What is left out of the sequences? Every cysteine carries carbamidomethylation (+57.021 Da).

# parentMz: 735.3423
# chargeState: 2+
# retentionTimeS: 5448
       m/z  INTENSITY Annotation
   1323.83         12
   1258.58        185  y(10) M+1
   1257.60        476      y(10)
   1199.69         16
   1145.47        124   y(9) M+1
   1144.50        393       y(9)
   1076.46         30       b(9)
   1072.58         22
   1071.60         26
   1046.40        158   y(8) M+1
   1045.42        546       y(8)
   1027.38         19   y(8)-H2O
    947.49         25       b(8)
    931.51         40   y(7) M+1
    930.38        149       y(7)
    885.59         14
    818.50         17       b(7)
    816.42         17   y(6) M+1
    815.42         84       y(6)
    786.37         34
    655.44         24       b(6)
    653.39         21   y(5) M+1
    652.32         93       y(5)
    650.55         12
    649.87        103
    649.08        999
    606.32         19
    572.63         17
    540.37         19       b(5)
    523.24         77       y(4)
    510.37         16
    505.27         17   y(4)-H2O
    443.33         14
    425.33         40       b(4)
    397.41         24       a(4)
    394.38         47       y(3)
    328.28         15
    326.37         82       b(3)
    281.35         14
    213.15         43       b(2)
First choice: IVIVDDYEESCK - 0.99
Error: -3.7 ppm; Explained intensity: 67%; Backbone bonds with an ion: 8 of 11; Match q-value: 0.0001; Observed mass: 1468.670 Da; Order not fixed by the main ion series: I1-V2, S10-K12

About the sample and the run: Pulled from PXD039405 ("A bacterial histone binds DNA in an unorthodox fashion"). The sample: organism: Bdellovibrio bacteriovorus; material: cells; extract: sucrose gradient top fraction (soluble cytosolic proteins); method: LTQ Orbitrap Velos, CID, 120 min stepped gradient. Cleavage enzyme: trypsin. Precursor fragmentation: CID. The fragment scans are low resolution (about ±0.5 m/z).